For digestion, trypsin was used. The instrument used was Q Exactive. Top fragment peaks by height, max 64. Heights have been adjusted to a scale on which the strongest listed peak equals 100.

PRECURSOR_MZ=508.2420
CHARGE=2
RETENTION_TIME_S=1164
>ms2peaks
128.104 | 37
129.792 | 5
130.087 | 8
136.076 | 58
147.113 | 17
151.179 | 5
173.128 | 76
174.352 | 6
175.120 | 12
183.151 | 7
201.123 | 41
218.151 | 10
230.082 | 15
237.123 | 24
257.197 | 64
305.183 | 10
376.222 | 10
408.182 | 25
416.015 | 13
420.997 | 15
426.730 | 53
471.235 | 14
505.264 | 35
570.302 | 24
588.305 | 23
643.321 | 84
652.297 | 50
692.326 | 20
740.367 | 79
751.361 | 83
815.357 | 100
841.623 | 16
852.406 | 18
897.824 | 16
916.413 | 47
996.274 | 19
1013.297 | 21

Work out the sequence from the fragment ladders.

The precursor at m/z 508.2420 with charge 2+ has a neutral mass of 1014.469 Da.

Reading from the C-terminal end, the y series starts at water plus a proton (19.018):
y1 147.113: +128.095 = K
y2 218.151: +71.038 = A
y3 305.183: +87.032 = S
y4 376.222: +71.039 = A
y5 505.264: +129.042 = E
y6 652.297: +147.033 = M(+15.99)
y7 815.357: +163.060 = Y
y8 916.413: +101.056 = T
Spacing between the final y ion and MH+: 99.06 = V

Peptide: VTYM[+15.9949]EASAK | calculated mass: 1014.469 Da.

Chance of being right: 0.99
Fragment ions: y1 at 147.113, y2 at 218.151, y3 at 305.183, y4 at 376.222, y5 at 505.264, y6 at 652.297, y7 at 815.357, y7++ at 408.182, y8 at 916.413, b2 at 201.123, y1-NH3 at 130.087, y7-CH4SO at 751.361, a2 at 173.128, Y immonium at 136.076